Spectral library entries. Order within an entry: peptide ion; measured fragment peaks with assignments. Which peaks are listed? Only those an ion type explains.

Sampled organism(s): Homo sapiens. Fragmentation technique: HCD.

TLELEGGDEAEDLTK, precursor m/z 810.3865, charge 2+
102.055 18 immonium E, 129.102 12 y1-H2O, 147.113 10 y1, 187.144 100 a2, 197.128 23 b2-H2O,
201.087 3 int. EA, 201.124 9 int. DL-CO, 215.139 91 b2, 225.124 5 int. LE-H2O, 229.118 4 int. DL,
243.134 19 int. LE, 245.076 4 int. DE, 248.160 11 y2, 316.114 3 int. DEA, 326.171 6 b3-H2O,
344.181 42 b3, 356.219 3 int. LEL, 359.120 5 int. EGGD, 361.245 12 y3, 605.313 9 y5,
676.352 14 y6, 805.394 10 y7, 920.425 6 y8, 977.443 14 y9, 1034.463 47 y10,
1145.492 9 y11-H2O, 1163.502 29 y11, 1258.585 3 y12-H2O, 1276.589 20 y12, 1405.640 5 y13
Probability correct: 99%

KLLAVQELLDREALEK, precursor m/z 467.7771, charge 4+
129.102 25 y1-H2O, 130.086 19 y1-NH3, 147.112 29 y1, 258.106 6 int. QE, 258.143 22 y2-H2O,
276.154 12 y2, 298.212 4 int. LLA, 337.258 4 b3-H2O, 355.266 9 b3, 373.212 4 y6^2+,
398.311 5 a4, 408.294 4 b4-H2O, 409.282 5 b4-NH3, 426.307 100 b4, 430.727 19 y7^2+,
487.267 34 y8^2+, 497.378 6 a5, 525.373 49 b5, 543.813 47 y9^2+, 599.329 19 y10-H2O^2+,
608.332 68 y10^2+, 653.432 5 b6, 663.349 4 y11-H2O^2+, 663.847 56 y11-NH3^2+, 672.360 18 y11^2+,
745.418 4 y6, 782.468 4 b7, 973.518 5 y8
Probability correct: 99%